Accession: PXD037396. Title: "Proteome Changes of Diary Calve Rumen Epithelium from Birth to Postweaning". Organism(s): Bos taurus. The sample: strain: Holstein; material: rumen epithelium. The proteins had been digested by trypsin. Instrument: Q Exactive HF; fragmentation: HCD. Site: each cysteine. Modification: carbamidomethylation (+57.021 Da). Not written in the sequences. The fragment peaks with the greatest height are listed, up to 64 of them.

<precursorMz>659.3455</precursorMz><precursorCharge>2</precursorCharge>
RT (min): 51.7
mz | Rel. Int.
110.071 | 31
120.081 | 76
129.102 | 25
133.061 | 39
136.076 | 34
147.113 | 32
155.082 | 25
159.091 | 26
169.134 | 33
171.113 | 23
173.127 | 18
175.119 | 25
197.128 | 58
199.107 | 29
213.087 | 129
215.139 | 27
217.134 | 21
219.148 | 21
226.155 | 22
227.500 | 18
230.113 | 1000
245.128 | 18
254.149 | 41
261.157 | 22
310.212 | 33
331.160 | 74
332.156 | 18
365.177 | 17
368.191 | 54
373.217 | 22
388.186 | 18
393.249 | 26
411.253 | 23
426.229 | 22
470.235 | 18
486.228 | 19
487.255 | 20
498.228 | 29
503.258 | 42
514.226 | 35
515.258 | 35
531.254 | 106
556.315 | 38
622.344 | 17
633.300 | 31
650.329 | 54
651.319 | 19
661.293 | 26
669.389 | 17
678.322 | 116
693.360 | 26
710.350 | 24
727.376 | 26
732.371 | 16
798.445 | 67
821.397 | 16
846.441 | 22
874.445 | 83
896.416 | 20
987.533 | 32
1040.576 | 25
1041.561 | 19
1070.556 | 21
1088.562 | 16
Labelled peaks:
y1 +N	133.061
y2 +P	230.113
y3 +T	331.160
b2 +FP	245.128
b5 +GVN	515.258
b6 +Y	678.322
b8 +PV	874.445
b9 +L	987.533
y2-NH3	213.087
y4-H2O	426.229
b5-NH3	498.228
b6-NH3	661.293
b10-H2O	1070.556
a2	217.134
a6	650.329
PG internal	155.082
PV-CO internal	169.134
TP-CO internal	171.113
PV internal	197.128
TP internal	199.107
LT internal	215.139
PGV internal	254.149
PVL internal	310.212
PGVN internal	368.191
PGVNY internal	531.254
imm(F)	120.081
imm(Y)	136.076
ID: FPGVNYPVLTPN
Reliability: high
Precursor error: -0.0 ppm
Matched intensity: 71%
Cleavages seen: 7 of 11
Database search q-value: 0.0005
Protein: Hydroxymethylglutaryl-CoA lyase, mitochondrial (HMGCL, Q29448)
Termini: one end was not made by the enzyme
Stretches of unproven order: F1-P2, G3-N5, P7-V8